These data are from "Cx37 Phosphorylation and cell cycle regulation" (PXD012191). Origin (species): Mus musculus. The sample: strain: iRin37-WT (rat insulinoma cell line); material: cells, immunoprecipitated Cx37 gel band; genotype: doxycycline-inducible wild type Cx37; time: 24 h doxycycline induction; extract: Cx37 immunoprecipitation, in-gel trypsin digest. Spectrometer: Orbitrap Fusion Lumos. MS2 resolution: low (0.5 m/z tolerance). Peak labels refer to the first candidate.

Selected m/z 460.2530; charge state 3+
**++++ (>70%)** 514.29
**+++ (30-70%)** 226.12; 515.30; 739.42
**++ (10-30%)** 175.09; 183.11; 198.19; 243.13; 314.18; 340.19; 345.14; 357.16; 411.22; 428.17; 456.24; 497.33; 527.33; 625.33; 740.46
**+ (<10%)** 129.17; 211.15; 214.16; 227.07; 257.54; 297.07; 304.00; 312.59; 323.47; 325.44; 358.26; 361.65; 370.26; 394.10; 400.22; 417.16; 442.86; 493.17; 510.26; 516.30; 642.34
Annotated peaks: 175.09 (y1), 211.15 (b2-H2O), 340.19 (b3-NH3), 357.16 (b3), 400.22 (a4), 428.17 (b4), 456.24 (b8²⁺), 527.33 (y4-H3PO4), 625.33 (y4)
Proposed peptide: MPKALNVRIT[Phospho]R
Match probability: 0.99
Calculated mass: 1377.7316 Da
Error: +4.0 ppm
Bond coverage: 5 of 10
Measured neutral mass: 1377.737 Da